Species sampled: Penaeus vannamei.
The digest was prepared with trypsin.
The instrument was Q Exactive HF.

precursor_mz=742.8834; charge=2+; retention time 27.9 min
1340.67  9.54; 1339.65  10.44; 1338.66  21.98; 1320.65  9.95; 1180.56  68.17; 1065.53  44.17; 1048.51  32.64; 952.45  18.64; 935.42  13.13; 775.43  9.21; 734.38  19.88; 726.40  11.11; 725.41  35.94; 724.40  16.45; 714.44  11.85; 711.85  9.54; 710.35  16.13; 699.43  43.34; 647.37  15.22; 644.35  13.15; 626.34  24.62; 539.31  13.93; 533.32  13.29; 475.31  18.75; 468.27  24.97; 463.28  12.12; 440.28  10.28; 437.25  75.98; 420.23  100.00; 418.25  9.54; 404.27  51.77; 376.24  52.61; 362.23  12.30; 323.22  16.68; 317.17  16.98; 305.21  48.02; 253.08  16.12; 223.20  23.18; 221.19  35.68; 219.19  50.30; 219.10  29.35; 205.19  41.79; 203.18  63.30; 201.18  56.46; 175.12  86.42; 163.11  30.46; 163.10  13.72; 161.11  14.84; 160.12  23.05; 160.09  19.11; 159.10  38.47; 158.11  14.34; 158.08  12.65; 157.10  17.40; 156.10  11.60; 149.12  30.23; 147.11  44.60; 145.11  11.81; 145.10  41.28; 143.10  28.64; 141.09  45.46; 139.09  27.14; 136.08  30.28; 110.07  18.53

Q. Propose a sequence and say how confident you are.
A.
* (+304.21)-DLNQGTDYVR [confident, 99%]

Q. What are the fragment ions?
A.
136.08 → Y immonium
175.12 → y1
420.23 → b1
437.25 → y3
533.32 → b2
647.37 → b3
710.35 → y6
734.38 → precursor-NH3(2+)
775.43 → b4
935.42 → y8-NH3
952.45 → y8
1048.51 → b7
1065.53 → y9

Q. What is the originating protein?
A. Alpha-amylase (Q26193), residues 184 to 193; number of other genes with the same peptide: 4.

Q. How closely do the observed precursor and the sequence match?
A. Expected m/z 742.8860; deviation -3.5 ppm.

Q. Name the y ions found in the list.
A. y1, y3, y6, y8 and y9.

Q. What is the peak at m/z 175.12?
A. m/z 175.12 is due to y1, that is, the last residue (R), charge 1+.